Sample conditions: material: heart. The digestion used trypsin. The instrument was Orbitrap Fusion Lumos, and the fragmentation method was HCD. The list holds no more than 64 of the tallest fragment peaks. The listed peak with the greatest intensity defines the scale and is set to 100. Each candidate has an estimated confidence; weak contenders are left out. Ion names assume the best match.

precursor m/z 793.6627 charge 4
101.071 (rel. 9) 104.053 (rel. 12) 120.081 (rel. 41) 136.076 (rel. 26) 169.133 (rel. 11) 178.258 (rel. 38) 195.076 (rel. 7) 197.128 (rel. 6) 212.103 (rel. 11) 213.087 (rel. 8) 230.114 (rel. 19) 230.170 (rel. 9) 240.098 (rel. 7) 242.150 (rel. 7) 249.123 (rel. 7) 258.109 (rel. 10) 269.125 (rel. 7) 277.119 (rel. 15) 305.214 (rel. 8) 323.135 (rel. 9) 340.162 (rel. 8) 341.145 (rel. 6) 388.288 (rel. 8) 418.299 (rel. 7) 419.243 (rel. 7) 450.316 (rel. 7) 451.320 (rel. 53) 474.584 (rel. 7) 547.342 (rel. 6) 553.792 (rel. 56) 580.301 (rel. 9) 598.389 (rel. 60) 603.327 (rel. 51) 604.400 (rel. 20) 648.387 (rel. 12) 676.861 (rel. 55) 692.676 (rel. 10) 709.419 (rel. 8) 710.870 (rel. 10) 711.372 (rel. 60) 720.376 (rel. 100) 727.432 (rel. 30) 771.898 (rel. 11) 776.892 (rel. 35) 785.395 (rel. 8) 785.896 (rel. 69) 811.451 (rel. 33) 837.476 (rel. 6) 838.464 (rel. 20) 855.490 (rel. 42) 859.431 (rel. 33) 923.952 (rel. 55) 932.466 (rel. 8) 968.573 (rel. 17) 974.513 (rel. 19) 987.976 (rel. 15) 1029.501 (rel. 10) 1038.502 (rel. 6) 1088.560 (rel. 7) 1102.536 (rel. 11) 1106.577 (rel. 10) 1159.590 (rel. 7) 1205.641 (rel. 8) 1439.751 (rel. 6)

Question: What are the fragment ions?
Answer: 451.320 [y1], 598.389 [y2], 727.432 [y3], 855.490 [y4], 968.573 [y5], 1106.577 [b8], 553.792 [b8++], 1205.641 [b9], 603.327 [b9++], 676.861 [b10++], 1439.751 [b11], 720.376 [b11++], 785.896 [b12++], 859.431 [b13++], 923.952 [b14++], 987.976 [b15++], 1038.502 [b16++], 1102.536 [b17++], 709.419 [y3-H2O], 837.476 [y4-H2O], 838.464 [y4-NH3], 419.243 [y4-H2O++], 1088.560 [b8-H2O], 711.372 [b11-H2O++], 776.892 [b12-H2O++], 1029.501 [b16-H2O++], 212.103 [QT-H2O internal], 230.114 [QT internal], 240.098 [EQ-H2O internal], 242.150 [QI internal], 249.123 [FE-CO internal], 258.109 [EQ internal], 277.119 [FE internal], 101.071 [immonium Q], 104.053 [immonium M], 120.081 [immonium F], 305.214 [cleaved tag]

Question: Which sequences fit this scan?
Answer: [TMTpro]-RIEGGSSN[Deamidated]VFSMFEQTQIQEFK[TMTpro] (confidence 0.85) / anything else (confidence 0.15)

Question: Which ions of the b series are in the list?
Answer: b8, b9, b10, b11, b12, b13, b14, b15, b16 and b17.